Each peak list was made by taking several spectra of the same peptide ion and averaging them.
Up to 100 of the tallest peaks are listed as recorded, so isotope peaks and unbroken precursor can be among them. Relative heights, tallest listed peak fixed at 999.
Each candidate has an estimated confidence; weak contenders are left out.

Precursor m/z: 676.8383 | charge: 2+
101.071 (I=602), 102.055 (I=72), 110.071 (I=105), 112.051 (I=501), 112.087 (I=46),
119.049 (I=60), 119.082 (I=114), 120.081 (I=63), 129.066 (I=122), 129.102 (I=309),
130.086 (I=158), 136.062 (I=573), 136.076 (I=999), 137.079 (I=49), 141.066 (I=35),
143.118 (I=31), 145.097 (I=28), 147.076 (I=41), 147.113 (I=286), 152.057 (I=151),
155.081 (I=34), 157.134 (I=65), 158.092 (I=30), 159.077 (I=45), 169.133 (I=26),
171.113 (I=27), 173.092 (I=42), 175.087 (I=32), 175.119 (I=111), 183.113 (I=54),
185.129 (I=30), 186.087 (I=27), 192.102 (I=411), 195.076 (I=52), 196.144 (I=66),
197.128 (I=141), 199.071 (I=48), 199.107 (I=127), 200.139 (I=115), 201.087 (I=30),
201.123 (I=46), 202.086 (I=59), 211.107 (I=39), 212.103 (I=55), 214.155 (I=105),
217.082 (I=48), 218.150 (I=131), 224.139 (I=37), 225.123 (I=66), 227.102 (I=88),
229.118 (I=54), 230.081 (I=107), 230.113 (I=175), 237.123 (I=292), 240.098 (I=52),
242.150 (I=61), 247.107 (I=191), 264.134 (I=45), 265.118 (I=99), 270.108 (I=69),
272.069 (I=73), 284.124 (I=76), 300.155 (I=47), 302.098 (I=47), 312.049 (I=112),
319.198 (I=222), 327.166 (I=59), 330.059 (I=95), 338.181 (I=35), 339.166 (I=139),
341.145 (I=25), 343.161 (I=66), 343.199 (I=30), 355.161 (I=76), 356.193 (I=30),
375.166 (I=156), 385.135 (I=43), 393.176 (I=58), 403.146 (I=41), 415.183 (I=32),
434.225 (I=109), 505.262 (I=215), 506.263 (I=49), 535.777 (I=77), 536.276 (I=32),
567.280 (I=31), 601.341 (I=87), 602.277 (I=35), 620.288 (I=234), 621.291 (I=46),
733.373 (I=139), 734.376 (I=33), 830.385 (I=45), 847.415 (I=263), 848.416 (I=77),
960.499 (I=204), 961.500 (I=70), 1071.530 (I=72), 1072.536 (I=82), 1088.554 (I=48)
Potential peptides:
* YTQLNLDADTAK (near certain)
Modifications: none | Chemical formula: C58H93N15O22 | Calculated mass: 1351.6620 Da | Bonds covered: 8 of 11
Annotation:
m/z 136.076: Imm-Y
m/z 101.071: Imm-Q
m/z 129.102: y1-H2O
m/z 237.123: a2
m/z 147.113: y1
m/z 847.415: y8
m/z 319.198: y3
m/z 505.262: y5
m/z 960.499: y9
m/z 247.107: b2-H2O
m/z 130.086: y1-NH3
m/z 375.166: b3-H2O
m/z 218.150: y2
m/z 200.139: y2-H2O
m/z 434.225: y4
m/z 265.118: b2
m/z 1072.536: y10-NH3 isotope
m/z 535.777: y10-H2O(2+)
m/z 848.416: y8 isotope
m/z 1071.530: y10-NH3
m/z 961.500: y9 isotope
m/z 343.161: NLD internal
m/z 393.176: b3
m/z 137.079: Imm-Y isotope
m/z 506.263: y5 isotope
m/z 1088.554: y10
m/z 302.098: DAD internal
m/z 300.155: LDA internal
m/z 201.123: y2-NH3
m/z 403.146: DADT internal
m/z 536.276: y10-H2O(2+) isotope
m/z 415.183: LDAD internal
m/z 343.199: TQL internal
m/z 356.193: QLN internal

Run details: Origin (species): Escherichia coli. Fragmentation used: HCD.